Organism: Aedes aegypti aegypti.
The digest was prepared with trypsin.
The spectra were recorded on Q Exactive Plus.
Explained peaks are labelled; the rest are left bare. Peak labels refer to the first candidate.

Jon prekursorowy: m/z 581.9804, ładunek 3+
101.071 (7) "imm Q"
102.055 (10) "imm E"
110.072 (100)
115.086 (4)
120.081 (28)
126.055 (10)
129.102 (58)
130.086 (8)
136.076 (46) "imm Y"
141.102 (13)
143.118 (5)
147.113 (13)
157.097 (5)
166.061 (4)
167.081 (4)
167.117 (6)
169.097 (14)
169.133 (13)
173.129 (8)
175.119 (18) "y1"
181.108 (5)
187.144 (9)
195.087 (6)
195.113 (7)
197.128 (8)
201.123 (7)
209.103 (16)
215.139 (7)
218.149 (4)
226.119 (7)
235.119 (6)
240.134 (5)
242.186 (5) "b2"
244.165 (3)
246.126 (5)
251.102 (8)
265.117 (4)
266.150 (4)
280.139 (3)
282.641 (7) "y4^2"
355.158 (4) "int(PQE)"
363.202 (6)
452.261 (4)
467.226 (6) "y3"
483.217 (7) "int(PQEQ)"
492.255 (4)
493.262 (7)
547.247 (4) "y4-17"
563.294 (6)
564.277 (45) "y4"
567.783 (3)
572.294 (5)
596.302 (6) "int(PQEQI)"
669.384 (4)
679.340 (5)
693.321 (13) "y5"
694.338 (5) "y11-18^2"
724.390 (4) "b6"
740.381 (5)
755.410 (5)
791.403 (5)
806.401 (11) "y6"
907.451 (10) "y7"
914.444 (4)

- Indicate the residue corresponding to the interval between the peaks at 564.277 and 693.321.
  The separation is 129.044, consistent with glutamate (E) at residue mass 129.043.

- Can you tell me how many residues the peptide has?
  Residues: 14.

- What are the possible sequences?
  LKPQEQITLEPYER
Posterior probability: 0.99